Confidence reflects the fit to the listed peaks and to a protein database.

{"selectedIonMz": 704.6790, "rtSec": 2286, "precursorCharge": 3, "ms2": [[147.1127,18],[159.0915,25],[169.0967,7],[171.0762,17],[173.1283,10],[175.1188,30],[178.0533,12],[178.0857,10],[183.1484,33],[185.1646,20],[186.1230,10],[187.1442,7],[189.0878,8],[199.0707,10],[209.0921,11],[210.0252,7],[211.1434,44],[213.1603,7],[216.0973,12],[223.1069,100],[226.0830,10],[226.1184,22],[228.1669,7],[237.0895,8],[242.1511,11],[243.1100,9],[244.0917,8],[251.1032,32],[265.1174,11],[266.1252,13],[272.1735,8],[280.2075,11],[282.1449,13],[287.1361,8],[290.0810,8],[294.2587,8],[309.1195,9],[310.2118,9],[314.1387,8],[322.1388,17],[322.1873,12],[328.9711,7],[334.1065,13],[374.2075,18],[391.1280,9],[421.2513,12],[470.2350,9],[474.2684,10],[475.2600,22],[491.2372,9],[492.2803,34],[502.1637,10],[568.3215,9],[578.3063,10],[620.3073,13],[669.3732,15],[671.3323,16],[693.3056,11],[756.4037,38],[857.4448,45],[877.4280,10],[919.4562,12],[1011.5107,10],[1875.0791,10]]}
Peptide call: SYALQHQGQNQTSTFVFR
Confidence: 99%
Could also be: none in contention
Modifications: none
Chemical formula: C93H138N28O29
Precursor mass error: -1.6 ppm
Bond coverage: 9 of 17
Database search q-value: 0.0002
Organism: Elysia crispata
Observed mass: 2111.015 Da
Residues whose order the peaks leave open: S1-Y2, L4-Q11
Matched peaks:
- y1, 175.1188
- a2, 223.1069
- b2, 251.1032
- b3, 322.1388
- y2, 322.1873
- y3, 421.2513
- y4, 568.3215
- y5, 669.3732
- y6, 756.4037
- y7, 857.4448

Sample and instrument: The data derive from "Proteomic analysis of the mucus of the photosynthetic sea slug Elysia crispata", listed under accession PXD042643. The material is from Elysia crispata. The sample: material: mucus; time: adult. Protein cleavage by trypsin. Acquired on Q Exactive with HCD.